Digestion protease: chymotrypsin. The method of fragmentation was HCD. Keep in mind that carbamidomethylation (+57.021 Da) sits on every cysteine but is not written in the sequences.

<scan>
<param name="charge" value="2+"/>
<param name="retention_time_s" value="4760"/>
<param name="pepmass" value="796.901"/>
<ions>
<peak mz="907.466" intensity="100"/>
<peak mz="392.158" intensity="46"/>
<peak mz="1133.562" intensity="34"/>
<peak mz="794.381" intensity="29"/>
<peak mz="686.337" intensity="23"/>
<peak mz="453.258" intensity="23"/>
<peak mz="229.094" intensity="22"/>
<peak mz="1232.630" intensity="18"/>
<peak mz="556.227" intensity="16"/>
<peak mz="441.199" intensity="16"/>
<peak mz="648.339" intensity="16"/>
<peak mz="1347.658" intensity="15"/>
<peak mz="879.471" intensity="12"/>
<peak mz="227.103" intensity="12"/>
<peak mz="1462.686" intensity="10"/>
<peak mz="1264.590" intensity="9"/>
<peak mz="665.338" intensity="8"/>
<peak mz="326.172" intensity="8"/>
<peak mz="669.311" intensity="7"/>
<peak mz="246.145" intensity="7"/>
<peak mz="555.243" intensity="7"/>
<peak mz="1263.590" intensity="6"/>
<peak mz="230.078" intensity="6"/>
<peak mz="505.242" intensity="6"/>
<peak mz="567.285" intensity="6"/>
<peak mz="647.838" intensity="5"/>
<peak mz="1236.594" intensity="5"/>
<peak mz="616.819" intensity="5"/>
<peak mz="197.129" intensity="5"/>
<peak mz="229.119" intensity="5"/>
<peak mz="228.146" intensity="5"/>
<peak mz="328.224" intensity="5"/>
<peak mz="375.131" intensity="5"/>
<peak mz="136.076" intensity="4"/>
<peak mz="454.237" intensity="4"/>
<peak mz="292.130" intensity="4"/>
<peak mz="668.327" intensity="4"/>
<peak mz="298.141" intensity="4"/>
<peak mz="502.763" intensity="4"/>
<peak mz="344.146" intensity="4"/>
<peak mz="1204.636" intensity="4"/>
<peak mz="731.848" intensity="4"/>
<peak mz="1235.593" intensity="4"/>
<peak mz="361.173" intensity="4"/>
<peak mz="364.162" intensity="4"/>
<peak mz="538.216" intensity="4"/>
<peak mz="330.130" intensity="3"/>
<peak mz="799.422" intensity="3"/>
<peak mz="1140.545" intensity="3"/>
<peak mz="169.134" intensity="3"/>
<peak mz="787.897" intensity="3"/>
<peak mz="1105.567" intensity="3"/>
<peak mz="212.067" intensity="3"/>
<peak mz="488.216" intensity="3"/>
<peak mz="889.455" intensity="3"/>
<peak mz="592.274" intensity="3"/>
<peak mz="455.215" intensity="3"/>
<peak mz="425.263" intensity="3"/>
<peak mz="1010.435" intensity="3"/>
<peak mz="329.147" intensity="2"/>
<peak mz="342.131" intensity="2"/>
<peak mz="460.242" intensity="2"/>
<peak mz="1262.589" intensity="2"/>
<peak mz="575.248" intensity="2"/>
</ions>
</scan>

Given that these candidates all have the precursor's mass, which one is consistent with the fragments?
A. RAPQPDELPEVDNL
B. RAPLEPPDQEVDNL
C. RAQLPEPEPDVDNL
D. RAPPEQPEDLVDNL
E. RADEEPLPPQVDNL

A: RAPQPDELPEVDNL. A count of matched b and y ions gives 18 for A, 10 for B, 9 for C, 9 for D and 9 for E.

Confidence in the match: high
Fragment ions:
- 246.145: y2
- 361.173: y3
- 460.242: y4
- 686.337: y6
- 799.422: y7
- 1140.545: y10
- 228.146: b2
- 453.258: b4
- 665.338: b6
- 794.381: b7
- 907.466: b8
- 454.237: b8++
- 502.763: b9++
- 1133.562: b10
- 567.285: b10++
- 1232.630: b11
- 616.819: b11++
- 1347.658: b12
- 229.119: y2-NH3
- 344.146: y3-NH3
- 668.327: y6-H2O
- 669.311: y6-NH3
- 889.455: b8-H2O
- 425.263: a4
- 879.471: a8
- 1105.567: a10
- 1204.636: a11
- 787.897: precursor-H2O++
- 227.103: internal PE
- 230.078: internal DN
- 326.172: internal PEV
- 329.147: internal VDN
- 342.131: internal PDE
- 441.199: internal PEVD
- 455.215: internal PDEL
- 555.243: internal PEVDN